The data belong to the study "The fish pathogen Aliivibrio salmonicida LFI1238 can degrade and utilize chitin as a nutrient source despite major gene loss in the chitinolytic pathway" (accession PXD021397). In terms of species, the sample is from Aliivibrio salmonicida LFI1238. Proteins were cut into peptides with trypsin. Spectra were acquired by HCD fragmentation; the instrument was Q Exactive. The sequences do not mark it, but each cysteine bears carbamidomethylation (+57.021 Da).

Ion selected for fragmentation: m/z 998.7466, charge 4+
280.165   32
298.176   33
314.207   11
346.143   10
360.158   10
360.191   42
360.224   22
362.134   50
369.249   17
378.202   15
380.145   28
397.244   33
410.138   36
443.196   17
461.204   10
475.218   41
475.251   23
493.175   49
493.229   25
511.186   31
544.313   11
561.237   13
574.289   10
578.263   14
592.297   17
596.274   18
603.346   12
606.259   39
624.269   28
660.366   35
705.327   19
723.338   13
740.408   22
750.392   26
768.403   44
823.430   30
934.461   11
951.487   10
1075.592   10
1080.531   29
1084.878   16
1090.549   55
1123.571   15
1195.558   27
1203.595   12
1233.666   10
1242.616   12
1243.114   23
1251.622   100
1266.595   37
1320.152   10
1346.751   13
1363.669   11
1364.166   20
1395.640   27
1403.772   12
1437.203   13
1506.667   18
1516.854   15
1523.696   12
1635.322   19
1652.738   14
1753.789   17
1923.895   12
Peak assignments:
y23++: 1251.622
y30+++: 1090.549
internal DYT-H2O: 362.134
b4-H2O: 493.175
internal YTL-H2O: 360.191
b5-H2O: 606.259
y11: 1266.595
b3: 410.138
y6: 660.366
internal VPTV: 397.244
internal VPT: 298.176
internal VPT-H2O: 280.165
b4: 511.186
y7: 823.430
y9: 1080.531
b5: 624.269
internal DYT: 380.145
y10: 1195.558
y12: 1395.640
internal DYTL: 493.229
y23-NH3++: 1243.114
y4: 475.251
y3: 360.224
y30++: 1635.322
b6-H2O: 705.327
a5: 596.274
y13-NH3: 1506.667
y15: 1753.789
y31+++: 1123.571
internal YTL: 378.202
y14: 1652.738
b6: 723.338
y26++: 1437.203
y23-H2O++: 1242.616
y17: 1923.895
y5: 603.346
y13: 1523.696
internal TLV: 314.207
y8-NH3: 934.461
internal PTVVF: 544.313
y8: 951.487
y24++: 1320.152
Proposed peptide: MDYTLVPTVVFSHPPIGTIGLTEQEADEQYGKDNVK (0.99)
Modified residues: none; Molecular formula: C178H275N43O59S; Share of listed intensity explained: 75%; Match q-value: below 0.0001; Protein match: Glutathione reductase (gor, B6EP79); Protein's organism: Aliivibrio salmonicida